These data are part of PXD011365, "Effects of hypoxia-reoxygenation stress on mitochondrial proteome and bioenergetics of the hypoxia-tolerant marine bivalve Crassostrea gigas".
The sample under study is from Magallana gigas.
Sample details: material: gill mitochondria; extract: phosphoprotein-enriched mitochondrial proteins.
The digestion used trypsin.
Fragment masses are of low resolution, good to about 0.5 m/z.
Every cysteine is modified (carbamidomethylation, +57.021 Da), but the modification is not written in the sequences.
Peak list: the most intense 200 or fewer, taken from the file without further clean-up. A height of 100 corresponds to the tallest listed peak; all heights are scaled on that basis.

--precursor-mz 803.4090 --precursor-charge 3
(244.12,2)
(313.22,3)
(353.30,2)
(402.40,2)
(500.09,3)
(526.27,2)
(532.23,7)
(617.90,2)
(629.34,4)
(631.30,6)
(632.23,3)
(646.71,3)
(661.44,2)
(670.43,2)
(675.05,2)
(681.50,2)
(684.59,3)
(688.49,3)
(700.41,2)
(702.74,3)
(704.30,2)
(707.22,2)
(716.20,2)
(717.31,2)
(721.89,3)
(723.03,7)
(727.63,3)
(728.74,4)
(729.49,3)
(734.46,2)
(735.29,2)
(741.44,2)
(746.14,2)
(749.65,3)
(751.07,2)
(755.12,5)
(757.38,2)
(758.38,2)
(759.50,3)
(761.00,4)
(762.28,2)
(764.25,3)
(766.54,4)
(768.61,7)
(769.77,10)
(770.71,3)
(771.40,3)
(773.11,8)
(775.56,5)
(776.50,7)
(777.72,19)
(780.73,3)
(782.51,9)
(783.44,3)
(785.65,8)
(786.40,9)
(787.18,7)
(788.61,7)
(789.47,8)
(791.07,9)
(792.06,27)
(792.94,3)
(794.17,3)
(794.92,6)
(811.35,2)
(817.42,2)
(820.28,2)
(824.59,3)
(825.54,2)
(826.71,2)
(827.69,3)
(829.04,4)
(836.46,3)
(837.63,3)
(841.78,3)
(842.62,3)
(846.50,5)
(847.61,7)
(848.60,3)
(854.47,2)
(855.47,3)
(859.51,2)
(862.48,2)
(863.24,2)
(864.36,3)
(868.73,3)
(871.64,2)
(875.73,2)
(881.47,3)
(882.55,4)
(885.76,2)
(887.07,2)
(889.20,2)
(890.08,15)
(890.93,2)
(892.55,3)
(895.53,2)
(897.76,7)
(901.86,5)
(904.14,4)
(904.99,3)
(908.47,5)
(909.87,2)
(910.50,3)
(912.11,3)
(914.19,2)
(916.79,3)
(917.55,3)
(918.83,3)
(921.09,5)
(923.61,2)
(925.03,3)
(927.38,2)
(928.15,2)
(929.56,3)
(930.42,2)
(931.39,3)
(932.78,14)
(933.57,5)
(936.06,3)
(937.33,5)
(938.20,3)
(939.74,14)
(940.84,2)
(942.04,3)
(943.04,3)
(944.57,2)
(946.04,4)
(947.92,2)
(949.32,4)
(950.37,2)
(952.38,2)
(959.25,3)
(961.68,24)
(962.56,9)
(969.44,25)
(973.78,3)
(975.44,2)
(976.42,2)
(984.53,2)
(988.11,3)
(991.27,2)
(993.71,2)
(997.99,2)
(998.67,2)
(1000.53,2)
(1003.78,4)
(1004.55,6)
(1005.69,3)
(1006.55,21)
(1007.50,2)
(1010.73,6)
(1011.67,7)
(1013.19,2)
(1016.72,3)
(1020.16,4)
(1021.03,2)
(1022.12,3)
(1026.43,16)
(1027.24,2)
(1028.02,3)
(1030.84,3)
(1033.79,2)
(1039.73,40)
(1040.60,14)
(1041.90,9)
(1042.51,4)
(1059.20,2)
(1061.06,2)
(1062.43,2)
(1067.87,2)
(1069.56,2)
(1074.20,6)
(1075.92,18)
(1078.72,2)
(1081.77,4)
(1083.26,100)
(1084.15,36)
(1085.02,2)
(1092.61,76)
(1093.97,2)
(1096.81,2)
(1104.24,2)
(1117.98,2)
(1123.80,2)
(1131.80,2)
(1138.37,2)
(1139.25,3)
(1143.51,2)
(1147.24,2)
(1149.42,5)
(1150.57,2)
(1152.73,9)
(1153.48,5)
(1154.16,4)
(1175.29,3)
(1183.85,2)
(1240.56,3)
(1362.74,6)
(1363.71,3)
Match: NESGVDLLIEYFNQLHFIEK (99%)
Modified residues: none; Chemical formula: C111H166N26O34; Theoretical neutral mass: 2407.2060 Da; Matched intensity: 17%; Backbone bonds with an ion: 5 of 19; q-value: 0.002; Observed mass: 2407.205 Da; Residues the ladder does not order: N1-E2, G4-V5, D6-L8, I9-Q14, L15-K20
Peaks accounted for: 786.40: y6 | 791.07: y12++ | 961.68: y15++ | 1039.73: y17++ | 1083.26: y18++ | 244.12: b2